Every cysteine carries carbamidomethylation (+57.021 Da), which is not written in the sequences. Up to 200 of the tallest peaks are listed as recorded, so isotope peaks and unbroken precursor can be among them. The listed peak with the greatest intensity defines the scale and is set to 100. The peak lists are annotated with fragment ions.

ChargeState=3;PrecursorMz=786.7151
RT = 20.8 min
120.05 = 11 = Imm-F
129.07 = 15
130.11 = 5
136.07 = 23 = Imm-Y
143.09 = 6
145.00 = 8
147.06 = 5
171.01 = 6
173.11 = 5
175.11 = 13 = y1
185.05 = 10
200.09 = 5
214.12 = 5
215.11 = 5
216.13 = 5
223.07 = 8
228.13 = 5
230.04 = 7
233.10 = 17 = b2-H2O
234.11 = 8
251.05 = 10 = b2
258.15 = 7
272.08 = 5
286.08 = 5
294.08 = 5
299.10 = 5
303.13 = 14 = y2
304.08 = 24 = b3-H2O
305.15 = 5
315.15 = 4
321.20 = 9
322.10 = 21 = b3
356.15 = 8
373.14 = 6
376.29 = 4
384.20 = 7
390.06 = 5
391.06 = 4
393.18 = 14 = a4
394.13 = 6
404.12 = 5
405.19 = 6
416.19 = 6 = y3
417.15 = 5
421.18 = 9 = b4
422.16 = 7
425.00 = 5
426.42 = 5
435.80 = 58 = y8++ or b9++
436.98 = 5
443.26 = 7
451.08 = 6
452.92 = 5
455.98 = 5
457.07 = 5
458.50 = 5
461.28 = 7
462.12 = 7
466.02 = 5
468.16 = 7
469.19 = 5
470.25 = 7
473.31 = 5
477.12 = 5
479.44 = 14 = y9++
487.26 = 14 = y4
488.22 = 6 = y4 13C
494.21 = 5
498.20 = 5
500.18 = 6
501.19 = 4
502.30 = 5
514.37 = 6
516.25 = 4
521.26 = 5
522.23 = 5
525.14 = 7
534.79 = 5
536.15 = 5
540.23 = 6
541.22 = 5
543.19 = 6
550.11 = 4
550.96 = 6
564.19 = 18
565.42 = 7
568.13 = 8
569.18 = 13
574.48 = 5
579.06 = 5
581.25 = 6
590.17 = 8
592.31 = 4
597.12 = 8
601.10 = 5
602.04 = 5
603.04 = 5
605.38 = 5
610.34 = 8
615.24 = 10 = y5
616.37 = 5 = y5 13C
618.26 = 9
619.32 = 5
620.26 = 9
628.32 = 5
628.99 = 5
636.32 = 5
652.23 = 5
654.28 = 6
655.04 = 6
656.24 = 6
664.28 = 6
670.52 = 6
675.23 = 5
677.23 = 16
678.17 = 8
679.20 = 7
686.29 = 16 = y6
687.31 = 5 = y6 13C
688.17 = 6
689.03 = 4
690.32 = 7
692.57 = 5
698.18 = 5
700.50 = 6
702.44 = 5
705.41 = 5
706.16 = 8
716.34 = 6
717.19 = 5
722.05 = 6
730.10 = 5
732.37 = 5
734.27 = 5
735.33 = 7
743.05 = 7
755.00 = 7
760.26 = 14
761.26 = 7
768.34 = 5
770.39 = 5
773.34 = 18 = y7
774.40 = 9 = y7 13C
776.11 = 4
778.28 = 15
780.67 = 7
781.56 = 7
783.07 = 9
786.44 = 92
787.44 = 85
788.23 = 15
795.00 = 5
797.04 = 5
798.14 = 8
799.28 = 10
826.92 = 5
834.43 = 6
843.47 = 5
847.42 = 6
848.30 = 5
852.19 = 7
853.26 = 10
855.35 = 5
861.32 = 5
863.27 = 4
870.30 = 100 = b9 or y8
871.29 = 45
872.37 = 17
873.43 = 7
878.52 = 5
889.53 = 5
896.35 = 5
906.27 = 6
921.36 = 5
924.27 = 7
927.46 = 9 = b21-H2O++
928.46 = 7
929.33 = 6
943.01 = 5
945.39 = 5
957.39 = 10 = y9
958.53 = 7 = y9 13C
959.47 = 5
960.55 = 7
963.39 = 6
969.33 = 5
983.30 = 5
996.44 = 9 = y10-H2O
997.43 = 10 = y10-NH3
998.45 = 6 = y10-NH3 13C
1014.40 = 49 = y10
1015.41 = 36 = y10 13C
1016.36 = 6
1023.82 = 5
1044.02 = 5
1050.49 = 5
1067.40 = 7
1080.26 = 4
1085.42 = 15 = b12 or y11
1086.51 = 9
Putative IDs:
* YSAVFSGASASGSTAGSPSAQALQR (0.99)
Elemental formula: C99H156N30O37 | Monoisotopic mass: 2357.1248 Da | Mass error: -0.5 ppm | Matched intensity: 31% | Backbone bonds with an ion: 12 of 24 | Protein match: non-specific serine/threonine protein kinase (msn, Q9W002) | Position in protein: 825-849 | Protein's organism: Drosophila melanogaster | Measured neutral mass: 2357.123 Da | Order not fixed by the main ion series: Y1-S2, F5-A15, S17-P18

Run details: Species in the dataset: Drosophila melanogaster and Homo sapiens. Proteolytic enzyme: trypsin. Note that the instrument was Orbitrap Fusion. Fragment tolerance: 0.5 m/z.